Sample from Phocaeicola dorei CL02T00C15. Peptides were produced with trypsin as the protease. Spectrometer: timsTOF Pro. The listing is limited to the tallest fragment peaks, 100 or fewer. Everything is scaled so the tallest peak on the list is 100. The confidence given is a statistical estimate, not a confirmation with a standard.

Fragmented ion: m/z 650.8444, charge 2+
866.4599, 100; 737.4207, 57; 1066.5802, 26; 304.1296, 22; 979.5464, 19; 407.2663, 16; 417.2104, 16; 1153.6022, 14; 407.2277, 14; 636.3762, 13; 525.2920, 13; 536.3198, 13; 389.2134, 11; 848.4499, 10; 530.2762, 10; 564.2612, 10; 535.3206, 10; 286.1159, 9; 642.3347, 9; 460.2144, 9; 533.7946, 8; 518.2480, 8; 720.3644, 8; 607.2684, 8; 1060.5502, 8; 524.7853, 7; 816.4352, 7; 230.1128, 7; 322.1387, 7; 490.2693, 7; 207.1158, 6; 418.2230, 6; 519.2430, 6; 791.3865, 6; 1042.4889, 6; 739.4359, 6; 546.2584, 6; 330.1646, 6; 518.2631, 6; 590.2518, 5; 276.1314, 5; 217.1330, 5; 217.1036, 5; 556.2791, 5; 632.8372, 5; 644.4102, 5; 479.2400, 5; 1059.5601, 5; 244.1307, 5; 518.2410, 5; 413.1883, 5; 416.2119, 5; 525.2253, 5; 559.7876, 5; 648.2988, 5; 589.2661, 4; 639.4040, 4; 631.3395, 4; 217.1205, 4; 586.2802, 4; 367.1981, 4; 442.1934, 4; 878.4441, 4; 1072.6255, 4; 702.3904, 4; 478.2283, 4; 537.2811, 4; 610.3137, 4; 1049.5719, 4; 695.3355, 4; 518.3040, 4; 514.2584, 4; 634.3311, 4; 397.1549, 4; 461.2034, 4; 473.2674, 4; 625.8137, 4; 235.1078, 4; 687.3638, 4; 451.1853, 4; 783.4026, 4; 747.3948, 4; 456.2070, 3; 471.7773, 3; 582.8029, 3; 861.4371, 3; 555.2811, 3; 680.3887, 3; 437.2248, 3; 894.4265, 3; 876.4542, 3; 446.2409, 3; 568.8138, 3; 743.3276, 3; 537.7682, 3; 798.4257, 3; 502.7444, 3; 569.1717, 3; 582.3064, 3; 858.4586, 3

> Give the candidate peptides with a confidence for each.
FSSIETTQFIK - very high, 99%

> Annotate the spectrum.
207.1158 (a2), 230.1128 (internal TQ), 235.1078 (b2), 304.1296 (b3-H2O), 322.1387 (b3), 330.1646 (internal SIE), 407.2663 (y3), 417.2104 (b4-H2O), 478.2283 (internal TTQF), 490.2693 (y8 2+), 518.3040 (y4-NH3), 524.7853 (y9-H2O 2+), 533.7946 (y9 2+), 535.3206 (y4), 546.2584 (b5-H2O), 564.2612 (b5), 636.3762 (y5), 642.3347 (prec-NH3 2+), 737.4207 (y6), 848.4499 (y7-H2O), 866.4599 (y7), 894.4265 (b8), 979.5464 (y8), 1049.5719 (y9-NH3), 1066.5802 (y9), 1153.6022 (y10)

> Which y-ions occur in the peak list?
y3, y4, y5, y6, y7, y8, y9 and y10.

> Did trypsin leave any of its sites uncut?
None present.

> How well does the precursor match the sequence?
Theory gives m/z 650.8428; the error is then +2.4 ppm.

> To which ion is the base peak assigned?
The peak at m/z 866.4599 is assigned to y7, which represents the last 7 residues (ETTQFIK), charge 1+.